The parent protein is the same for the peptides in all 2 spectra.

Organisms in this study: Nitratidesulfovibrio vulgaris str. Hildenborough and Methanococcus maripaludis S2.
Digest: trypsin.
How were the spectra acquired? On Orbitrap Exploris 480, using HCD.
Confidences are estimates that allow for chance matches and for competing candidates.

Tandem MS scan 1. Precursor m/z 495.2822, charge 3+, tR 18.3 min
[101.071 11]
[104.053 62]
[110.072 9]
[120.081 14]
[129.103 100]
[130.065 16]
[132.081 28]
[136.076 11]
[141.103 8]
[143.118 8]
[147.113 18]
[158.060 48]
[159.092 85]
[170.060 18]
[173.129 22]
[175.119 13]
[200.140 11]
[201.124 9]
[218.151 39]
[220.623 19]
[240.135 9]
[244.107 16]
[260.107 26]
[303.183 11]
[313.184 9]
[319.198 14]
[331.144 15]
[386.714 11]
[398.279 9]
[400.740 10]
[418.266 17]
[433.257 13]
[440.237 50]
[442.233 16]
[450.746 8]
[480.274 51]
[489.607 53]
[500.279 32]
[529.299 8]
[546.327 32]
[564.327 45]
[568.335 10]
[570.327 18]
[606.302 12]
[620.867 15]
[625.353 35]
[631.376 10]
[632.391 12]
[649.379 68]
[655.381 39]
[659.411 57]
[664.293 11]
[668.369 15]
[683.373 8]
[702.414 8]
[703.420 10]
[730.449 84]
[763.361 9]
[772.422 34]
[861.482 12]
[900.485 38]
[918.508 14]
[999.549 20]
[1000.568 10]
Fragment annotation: 175.119 (y1 +R), 440.237 (y3 +HQ), 220.623 (y3^2), 568.335 (y4 +K), 625.353 (y5 +G), 313.184 (y5^2), 772.422 (y6 +F), 386.714 (y6^2), 900.485 (y7 +Q), 450.746 (y7^2), 999.549 (y8 +V), 500.279 (y8^2), 564.327 (y9^2 +K), 620.867 (y10^2 +I), 649.379 (y11^2 +G), 433.257 (y11^3), 244.107 (b2 +WG), 442.233 (y7-17^2), 489.607 (parent-17^3), 398.279 (int GIKV), 101.071 (immonium Q), 110.072 (immonium H), 120.081 (immonium F), 159.092 (immonium W)
Peptide candidates:
* WGIKVQFGKHQR [0.99]

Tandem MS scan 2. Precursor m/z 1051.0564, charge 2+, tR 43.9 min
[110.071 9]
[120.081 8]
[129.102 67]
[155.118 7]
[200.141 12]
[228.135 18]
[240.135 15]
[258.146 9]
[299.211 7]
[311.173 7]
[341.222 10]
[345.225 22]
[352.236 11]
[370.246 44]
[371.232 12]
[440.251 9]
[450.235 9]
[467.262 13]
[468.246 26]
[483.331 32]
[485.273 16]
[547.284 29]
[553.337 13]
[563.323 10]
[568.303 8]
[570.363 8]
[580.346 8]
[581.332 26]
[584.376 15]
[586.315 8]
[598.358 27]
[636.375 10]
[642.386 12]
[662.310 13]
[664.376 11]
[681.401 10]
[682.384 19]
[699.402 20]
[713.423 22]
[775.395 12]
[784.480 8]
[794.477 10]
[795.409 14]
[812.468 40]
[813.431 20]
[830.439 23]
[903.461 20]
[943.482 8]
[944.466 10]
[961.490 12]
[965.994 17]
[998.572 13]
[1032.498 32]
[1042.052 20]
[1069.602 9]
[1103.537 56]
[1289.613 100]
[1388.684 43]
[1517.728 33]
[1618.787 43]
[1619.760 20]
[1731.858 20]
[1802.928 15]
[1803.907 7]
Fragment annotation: 345.225 (y3 +LGR), 547.284 (y5 +SD), 662.310 (y6 +D), 775.395 (y7 +L), 903.461 (y8 +Q), 1032.498 (y9 +E), 1103.537 (y10 +A), 1289.613 (y11 +W), 1388.684 (y12 +V), 1517.728 (y13 +E), 1618.787 (y14 +T), 1731.858 (y15 +L), 965.994 (y17^2 +KA), 299.211 (b3 +GLK), 370.246 (b4 +A), 483.331 (b5 +L), 584.376 (b6 +T), 713.423 (b7 +E), 998.572 (b9 +VW), 1069.602 (b10 +A), 352.236 (b4-18), 794.477 (b8-18), 1042.052 (parent-18^2), 200.141 (int KA)
Peptide candidates:
* GLKALTEVWAEQLDSDLGR [0.99]

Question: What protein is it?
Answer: Large ribosomal subunit protein uL3 (rpl3, Q6LX10, Methanococcus maripaludis).

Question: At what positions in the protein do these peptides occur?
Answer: GLKALTEVWAEQLDSDLGR (94-112), WGIKVQFGKHQR (213-224).

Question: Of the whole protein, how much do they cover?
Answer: 31 of 334 residues, which is 9%.